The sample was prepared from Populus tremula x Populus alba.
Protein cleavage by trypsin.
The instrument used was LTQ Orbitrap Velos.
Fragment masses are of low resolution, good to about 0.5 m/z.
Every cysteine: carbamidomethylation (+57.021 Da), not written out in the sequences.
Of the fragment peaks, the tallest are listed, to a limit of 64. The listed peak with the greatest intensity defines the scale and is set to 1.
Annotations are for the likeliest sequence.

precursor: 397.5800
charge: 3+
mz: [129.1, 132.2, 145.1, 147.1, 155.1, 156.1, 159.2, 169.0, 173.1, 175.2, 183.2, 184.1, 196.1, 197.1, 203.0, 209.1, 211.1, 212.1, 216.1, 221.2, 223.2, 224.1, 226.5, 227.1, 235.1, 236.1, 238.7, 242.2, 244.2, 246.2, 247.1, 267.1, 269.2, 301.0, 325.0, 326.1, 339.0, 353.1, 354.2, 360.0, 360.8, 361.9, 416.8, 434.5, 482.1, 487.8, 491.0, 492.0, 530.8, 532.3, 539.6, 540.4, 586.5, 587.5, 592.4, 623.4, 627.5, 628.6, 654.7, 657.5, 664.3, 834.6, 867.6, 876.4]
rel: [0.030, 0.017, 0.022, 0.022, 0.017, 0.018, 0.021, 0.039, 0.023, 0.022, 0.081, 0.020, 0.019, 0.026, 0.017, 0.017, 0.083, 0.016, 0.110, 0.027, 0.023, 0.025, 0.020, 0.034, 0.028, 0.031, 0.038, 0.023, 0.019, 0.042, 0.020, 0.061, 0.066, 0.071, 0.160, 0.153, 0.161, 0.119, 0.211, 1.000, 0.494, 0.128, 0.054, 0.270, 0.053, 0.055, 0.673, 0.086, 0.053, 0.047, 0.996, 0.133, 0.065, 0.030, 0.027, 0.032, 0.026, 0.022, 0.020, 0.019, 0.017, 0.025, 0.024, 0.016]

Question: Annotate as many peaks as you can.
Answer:
129.1: y1-H2O
147.1: y1
183.2: a2
211.1: b2
246.2: y2
360.0: y10^3+
416.8: b8^2+
434.5: y8^2+
491.0: y9^2+
539.6: y10^2+
586.5: y5
587.5: y5 iso1
867.6: y8

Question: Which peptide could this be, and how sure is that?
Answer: LPIGSHQVLVK
Estimated probability: 99%
Next best: n/a

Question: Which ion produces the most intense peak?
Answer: At m/z 360.0 the ion is y10^3+, which denotes the last 10 residues (PIGSHQVLVK), charge 3+.

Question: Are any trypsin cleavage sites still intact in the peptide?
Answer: Missed cleavages: none.